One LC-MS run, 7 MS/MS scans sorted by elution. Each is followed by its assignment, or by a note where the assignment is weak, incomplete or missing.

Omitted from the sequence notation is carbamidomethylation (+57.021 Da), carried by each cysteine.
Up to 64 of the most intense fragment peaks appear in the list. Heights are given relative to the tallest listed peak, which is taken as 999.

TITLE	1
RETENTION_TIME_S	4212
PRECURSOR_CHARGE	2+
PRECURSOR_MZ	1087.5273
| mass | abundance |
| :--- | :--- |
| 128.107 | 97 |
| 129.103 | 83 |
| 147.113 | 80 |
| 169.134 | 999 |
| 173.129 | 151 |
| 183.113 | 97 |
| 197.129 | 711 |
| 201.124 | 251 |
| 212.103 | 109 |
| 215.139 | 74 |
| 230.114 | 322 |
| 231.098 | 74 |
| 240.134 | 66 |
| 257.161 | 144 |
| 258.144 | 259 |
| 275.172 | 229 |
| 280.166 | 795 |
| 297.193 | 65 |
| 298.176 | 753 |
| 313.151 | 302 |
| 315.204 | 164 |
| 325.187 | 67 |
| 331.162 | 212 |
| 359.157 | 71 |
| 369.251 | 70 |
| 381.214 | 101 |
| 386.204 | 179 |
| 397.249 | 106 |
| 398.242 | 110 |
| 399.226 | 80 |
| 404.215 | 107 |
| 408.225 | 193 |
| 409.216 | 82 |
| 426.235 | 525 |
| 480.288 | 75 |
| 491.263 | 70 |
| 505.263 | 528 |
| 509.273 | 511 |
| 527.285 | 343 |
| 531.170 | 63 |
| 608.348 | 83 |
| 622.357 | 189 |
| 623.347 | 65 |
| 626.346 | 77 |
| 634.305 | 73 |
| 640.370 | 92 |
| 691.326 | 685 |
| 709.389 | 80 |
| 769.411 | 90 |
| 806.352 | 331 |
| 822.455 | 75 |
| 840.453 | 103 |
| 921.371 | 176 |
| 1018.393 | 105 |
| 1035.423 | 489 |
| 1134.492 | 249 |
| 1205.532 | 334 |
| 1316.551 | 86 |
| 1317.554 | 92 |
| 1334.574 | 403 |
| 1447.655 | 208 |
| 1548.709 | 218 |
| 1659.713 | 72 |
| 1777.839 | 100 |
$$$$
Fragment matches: y1 (147.113); y2 (275.172); y3 (404.215); y4 (505.263); y5 (634.305); y6 (691.326); y7 (806.352); y9 (1035.423); y10 (1134.492); y11 (1205.532); y12 (1334.574); y13 (1447.655); y14 (1548.709); b2 (201.124); b3 (298.176); b4 (397.249); b6 (626.346); y1-H2O (129.103); y2-H2O (257.161); y2-NH3 (258.144); y3-H2O (386.204); y9-NH3 (1018.393); y12-H2O (1316.551); y12-NH3 (1317.554); b2-H2O (183.113); b3-H2O (280.166); b7-H2O (709.389); a2 (173.129); a4 (369.251); internal PV-CO (169.134); internal PV (197.129); internal TQ-H2O (212.103); internal TI (215.139); internal TQ (230.114); internal ET (231.098); internal TQT-H2O (313.151); internal TQT (331.162); internal TEQ (359.157); internal TPVT (399.226); internal PVTQ (426.235); internal PVTQT (527.285); internal PVTQTI (640.370)
Top hit: VTPVTQTIEAVNDDGETEQK [99%]
Elemental formula: C90H148N24O38
Explained intensity: 81%
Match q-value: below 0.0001
Protein match: Conjugal transfer protein (pilX9, B1VJ54)
Precursor neutral mass: 2173.040 Da

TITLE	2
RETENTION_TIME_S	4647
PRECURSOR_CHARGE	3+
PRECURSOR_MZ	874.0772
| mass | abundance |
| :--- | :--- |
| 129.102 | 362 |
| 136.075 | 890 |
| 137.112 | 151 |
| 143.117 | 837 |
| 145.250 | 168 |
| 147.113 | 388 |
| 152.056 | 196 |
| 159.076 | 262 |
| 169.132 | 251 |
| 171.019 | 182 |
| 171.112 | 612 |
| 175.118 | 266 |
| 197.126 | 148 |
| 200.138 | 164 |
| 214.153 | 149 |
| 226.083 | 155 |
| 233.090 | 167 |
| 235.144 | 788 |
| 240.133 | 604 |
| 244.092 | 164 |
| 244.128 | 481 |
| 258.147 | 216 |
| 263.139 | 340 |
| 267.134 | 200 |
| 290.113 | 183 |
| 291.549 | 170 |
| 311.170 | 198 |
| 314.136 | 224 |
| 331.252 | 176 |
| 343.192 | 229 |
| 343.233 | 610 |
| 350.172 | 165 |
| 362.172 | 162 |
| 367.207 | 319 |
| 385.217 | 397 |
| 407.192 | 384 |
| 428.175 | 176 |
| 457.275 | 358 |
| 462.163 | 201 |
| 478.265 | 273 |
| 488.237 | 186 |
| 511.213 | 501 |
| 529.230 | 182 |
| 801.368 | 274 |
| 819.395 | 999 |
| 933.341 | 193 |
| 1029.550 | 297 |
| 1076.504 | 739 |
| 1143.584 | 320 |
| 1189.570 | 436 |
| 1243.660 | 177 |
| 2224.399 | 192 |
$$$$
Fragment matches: y1 (147.113); y3 (385.217); y7 (819.395); y10 (1076.504); y11 (1189.570); b2 (171.112); b3 (258.147); y1-H2O (129.102); y3-H2O (367.207); b3-H2O (240.133); b4-H2O (311.170); a2 (143.117); internal ASM (290.113); internal PTDN (428.175); internal SMNE (462.163); immonium Y (136.075)
Top hit: GISASMNEPTDNTIIGEAPSSYHTK [90%]
Elemental formula: C110H174N30O42S
Explained intensity: 45%
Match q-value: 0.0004
Protein match: Basal-body rod modification protein FlgD (flgD, B4EYN7)
Precursor neutral mass: 2619.210 Da
Probable second peptide in the scan: VYSGVVNSGDTVLNPVK/2 at m/z 874.46, with b2 (263.139); y3 (343.233); b3 (350.172); b4 (407.192); y4 (457.275); y10 (1029.550)

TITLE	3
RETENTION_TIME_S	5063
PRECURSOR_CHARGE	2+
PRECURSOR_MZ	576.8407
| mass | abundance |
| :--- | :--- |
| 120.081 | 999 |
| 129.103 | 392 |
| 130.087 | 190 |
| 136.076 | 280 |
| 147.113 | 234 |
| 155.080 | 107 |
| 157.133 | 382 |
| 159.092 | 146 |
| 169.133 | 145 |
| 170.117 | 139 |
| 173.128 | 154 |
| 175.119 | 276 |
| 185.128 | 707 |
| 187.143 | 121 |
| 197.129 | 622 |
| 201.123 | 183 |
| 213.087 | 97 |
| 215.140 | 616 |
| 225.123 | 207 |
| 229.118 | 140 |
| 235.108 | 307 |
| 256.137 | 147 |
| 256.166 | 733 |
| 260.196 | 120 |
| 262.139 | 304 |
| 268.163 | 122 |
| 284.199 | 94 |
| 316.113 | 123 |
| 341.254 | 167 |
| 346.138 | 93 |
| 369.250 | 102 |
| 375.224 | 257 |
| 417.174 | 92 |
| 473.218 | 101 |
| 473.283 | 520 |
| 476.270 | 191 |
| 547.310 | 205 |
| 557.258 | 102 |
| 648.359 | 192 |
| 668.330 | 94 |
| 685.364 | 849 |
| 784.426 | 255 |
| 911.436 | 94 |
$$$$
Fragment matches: y1 (175.119); y4 (473.283); y6 (685.364); y7 (784.426); b2 (185.128); b3 (256.166); b4 (369.250); y6-NH3 (668.330); y9-NH3^2 (476.270); a2 (157.133); a4 (341.254); internal ALV (284.199)
Top hit: LAALVPDIANR [99%]
Elemental formula: C51H89N15O15
Explained intensity: 38%
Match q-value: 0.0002
Protein match: NADH oxidoreductase (hcr, B4F1C1)
Precursor neutral mass: 1151.667 Da

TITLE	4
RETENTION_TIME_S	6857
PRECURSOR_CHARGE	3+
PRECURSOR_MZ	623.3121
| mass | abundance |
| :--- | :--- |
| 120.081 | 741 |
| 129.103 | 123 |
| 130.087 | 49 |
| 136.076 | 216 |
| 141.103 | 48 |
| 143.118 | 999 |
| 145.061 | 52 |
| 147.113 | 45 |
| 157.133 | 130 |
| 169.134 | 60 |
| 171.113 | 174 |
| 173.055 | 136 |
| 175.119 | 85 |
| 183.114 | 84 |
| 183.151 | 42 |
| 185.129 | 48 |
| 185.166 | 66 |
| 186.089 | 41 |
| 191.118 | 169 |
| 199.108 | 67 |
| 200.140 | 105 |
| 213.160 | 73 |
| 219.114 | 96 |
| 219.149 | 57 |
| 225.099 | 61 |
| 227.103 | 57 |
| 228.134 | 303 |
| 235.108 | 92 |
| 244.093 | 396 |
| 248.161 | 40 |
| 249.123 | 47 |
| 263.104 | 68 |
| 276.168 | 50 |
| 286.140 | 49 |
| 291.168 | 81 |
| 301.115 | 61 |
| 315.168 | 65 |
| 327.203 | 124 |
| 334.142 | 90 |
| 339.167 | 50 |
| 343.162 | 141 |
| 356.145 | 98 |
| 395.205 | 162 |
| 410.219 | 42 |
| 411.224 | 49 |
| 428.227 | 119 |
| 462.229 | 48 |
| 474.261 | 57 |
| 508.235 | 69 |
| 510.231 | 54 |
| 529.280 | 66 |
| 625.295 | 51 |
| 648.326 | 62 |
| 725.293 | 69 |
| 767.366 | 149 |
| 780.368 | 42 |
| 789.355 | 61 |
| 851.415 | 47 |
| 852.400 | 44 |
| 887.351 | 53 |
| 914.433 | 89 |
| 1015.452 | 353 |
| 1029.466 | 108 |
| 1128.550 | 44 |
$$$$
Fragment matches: y1 (147.113); y3 (291.168); y4 (428.227); y5 (529.280); y7 (789.355); y9 (1015.452); y9^2 (508.235); y10 (1128.550); b2 (171.113); b3 (286.140); b4 (343.162); y1-H2O (129.103); y1-NH3 (130.087); y4-H2O (410.219); b15-H2O^2 (780.368); b17-H2O^2 (852.400); a2 (143.118); a4 (315.168); internal GAV (228.134); internal DGA (244.093); internal VLN (327.203); internal PEE (356.145); internal PEEMTH (725.293)
Top hit: GIDGAVLNIPEEMTHSGK [99%]
Elemental formula: C79H130N22O28S
Explained intensity: 48%
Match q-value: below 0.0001
Protein match: Nucleotide-binding protein PMI0103 (PMI0103, B4EU40)
Precursor neutral mass: 1866.914 Da
Probable second peptide in the scan: FADFGSLDYGR/2 at m/z 624.29, with y1 (175.119); b2 (219.114); b3 (334.142); y3 (395.205); y4 (510.231); y7 (767.366); y8 (914.433); y9 (1029.466)

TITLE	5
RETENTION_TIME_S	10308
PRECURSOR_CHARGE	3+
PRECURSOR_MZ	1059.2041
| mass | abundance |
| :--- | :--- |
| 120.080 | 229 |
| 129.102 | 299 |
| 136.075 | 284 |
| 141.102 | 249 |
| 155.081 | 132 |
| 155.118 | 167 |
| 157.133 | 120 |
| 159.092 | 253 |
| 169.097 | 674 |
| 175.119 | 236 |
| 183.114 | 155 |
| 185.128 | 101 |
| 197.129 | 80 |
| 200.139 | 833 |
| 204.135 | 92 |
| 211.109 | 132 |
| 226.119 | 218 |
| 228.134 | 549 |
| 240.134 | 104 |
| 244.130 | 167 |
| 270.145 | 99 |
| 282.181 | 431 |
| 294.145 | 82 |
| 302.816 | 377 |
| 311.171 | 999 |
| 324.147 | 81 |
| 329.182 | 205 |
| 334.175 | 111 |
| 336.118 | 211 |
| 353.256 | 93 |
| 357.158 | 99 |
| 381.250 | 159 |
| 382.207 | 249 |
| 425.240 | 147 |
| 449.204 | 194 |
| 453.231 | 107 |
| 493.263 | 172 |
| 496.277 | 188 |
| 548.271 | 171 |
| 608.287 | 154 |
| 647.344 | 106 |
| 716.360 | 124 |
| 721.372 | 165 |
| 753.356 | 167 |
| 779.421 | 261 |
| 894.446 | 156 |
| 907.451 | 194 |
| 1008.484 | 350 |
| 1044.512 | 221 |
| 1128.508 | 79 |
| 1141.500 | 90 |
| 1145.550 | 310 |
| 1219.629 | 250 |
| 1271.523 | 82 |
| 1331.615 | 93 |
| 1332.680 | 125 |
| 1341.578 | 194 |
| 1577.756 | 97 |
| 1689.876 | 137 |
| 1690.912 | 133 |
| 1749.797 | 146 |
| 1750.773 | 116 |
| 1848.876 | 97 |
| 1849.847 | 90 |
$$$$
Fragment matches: y2 (204.135); y5 (493.263); y6 (608.287); y7 (721.372); y8 (907.451); y9 (1044.512); y14 (1577.756); y16 (1749.797); y17 (1848.876); b2 (228.134); b3 (329.182); y1-H2O (129.102); b2-NH3 (211.109); b3-H2O (311.171); b4-H2O (382.207); a2 (200.139); internal APA (240.134); internal TAP (270.145); internal PAI (282.181); internal GYL (334.175); internal DGY (336.118); internal PAIV (381.250); internal DGYL (449.204); internal PAIVD (496.277); immonium Y (136.075); immonium W (159.092)
Top hit: NLTAPAIVDGYLVVGDAEGYLHWIDTSTGK [90%]
Elemental formula: C144H219N35O46
Explained intensity: 50%
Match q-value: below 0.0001
Protein match: Outer membrane protein assembly factor BamB (bamB, B4EZT0)
Precursor neutral mass: 3174.590 Da

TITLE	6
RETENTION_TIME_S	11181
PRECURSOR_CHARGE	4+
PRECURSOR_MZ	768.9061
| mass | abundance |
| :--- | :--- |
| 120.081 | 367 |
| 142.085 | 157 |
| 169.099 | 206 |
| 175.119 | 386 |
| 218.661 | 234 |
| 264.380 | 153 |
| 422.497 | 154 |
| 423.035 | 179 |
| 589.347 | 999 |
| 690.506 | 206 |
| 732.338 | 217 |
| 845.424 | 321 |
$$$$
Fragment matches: y1 (175.119); y5 (589.347); b7 (732.338); b8 (845.424); internal AP (169.099); immonium F (120.081)
Top hit: GHHTDIAIIMGLAGNAPATVDIDSIPGFIR [60%]; else another sequence or form [40%]
Precursor neutral mass: 3071.595 Da

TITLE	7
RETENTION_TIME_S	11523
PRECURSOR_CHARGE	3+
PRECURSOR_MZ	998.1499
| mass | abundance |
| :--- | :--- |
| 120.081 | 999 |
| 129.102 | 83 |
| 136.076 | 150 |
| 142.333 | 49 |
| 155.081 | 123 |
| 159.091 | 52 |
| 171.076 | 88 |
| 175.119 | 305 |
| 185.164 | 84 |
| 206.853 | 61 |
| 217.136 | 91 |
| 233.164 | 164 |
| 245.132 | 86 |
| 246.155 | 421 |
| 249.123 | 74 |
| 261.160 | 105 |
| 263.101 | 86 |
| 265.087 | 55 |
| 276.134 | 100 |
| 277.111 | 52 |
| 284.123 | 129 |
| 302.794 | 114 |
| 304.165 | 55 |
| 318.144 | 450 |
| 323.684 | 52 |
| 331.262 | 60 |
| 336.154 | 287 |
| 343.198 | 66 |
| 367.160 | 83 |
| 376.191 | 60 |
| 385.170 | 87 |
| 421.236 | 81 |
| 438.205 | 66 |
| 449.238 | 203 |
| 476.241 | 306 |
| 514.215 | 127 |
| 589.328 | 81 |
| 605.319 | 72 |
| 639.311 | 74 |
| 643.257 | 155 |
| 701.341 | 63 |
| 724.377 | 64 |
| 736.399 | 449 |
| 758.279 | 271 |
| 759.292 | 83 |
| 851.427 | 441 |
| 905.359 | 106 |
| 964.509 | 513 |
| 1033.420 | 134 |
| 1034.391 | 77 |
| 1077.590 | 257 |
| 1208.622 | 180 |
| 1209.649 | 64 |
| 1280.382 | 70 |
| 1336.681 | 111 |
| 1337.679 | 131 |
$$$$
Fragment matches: y1 (175.119); y2 (246.155); y4 (476.241); y5 (589.328); y6 (736.399); y7 (851.427); y8 (964.509); y9 (1077.590); y10 (1208.622); y11 (1336.681); b3 (336.154); b4 (449.238); b6 (605.319); b2-H2O (171.076); b3-H2O (318.144); internal PG (155.081); internal ML-CO (217.136); internal FI-CO (233.164); internal ML (245.132); internal TF (249.123); internal FI (261.160); internal DF (263.101); internal FQ (276.134); internal PGE (284.123); internal VGF (304.165); internal PGET (385.170); internal PGETE (514.215); internal PGETEE (643.257); immonium F (120.081); y11 M+1 (1337.679)
Top hit: STFIVGFPGETEEDFQMLLDFLTEAR [99%]
Elemental formula: C136H202N30O44S
Explained intensity: 75%
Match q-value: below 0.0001
Protein match: Ribosomal protein uS12 methylthiotransferase RimO (rimO, B4F137)
Precursor neutral mass: 2991.428 Da

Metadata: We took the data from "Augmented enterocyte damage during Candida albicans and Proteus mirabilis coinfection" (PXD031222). Species listed for the study: Candida albicans and Proteus mirabilis HI4320. Experimental condition: strain: HI4320; medium: KBM cell culture medium; treatment: none (unconditioned medium); time: 5 h. The protease used was trypsin. The measurements were made on Q Exactive HF.